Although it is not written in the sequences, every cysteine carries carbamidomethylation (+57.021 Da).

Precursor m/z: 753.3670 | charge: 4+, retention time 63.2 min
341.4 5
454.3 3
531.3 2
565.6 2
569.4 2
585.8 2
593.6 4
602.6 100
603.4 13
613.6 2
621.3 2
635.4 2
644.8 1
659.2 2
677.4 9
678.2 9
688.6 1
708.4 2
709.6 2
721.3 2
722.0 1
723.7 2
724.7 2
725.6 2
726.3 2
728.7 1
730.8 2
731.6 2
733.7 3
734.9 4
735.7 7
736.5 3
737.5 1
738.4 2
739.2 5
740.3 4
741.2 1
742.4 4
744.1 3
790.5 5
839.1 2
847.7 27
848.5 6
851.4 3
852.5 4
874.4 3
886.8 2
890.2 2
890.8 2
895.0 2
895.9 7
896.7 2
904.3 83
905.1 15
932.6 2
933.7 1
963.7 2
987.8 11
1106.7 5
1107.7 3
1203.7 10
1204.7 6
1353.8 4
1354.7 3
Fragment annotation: 602.6 is y11^2, 904.3 is b16^2, 847.7 is b15^2, 1203.7 is y11, 677.4 is b12^2, 1204.7 is y11 13C, 790.5 is b14^2, 1106.7 is y10, 1353.8 is b12, 1354.7 is b12 13C
Matches:
1. SHCIAEVEKDAIPEN(deam)LPPLTADFAEDK: long shot, 25%
2. SHCIAEVEKDAIPENLPPLTADFAEDK with an M+1 precursor: long shot, 25%
3. another sequence or form: toss-up, 50%
The extra dalton could be deamidation or an isotope peak.

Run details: Taxon: Homo sapiens. Pooled tumour tissue lysed in urea, reduced, alkylated, trypsin digested, C18 desalted; PTMScan MMA or ADMA motif antibody enrichment; nanoLC C18 120-min gradient, LTQ Orbitrap Velos top-20 data-dependent CID. Experimental condition: material: colon tumour tissue, pooled from 10 patients; clinical group: colorectal cancer stage II and III. Peptides were generated by digestion with trypsin. Instrument: LTQ Orbitrap Velos, CID. The fragment scans are low resolution (about ±0.5 m/z).